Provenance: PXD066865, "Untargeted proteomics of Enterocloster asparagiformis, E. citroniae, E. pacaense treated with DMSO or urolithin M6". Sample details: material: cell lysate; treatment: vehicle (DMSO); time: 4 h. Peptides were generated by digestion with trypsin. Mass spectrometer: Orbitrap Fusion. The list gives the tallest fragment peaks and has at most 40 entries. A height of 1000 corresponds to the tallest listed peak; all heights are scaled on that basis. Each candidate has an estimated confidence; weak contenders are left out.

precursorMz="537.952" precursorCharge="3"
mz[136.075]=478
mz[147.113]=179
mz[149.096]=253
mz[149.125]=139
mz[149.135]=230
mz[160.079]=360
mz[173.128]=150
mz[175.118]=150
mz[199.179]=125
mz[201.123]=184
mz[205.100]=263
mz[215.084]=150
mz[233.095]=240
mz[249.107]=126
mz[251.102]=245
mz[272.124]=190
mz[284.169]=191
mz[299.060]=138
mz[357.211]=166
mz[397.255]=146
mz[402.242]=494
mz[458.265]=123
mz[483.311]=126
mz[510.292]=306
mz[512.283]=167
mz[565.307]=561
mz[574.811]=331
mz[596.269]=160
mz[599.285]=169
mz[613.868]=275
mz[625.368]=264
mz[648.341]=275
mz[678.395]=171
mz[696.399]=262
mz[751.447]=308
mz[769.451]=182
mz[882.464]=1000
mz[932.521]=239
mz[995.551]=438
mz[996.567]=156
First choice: MTVGDIIGEALDIHK
Probability: 99%
Also possible: -
Modifications: none
Calculated mass: 1610.8338 Da
Matched intensity: 38%
Source protein: ABC transporter, ATP-binding protein (CLOSTASPAR_00805, C0CV04)
Location: 108-122
Protein's organism: [Clostridium] asparagiforme
Measured neutral mass: 1610.834 Da
Assignments: 147.113 y1, 205.100 a2, 215.084 b2-H2O, 233.095 b2, 272.124 internal-VGD, 284.169 y2, 397.255 y3, 512.283 y4, 599.285 b6-H2O, 625.368 y5, 678.395 y6-H2O, 696.399 y6, 882.464 y8, 995.551 y9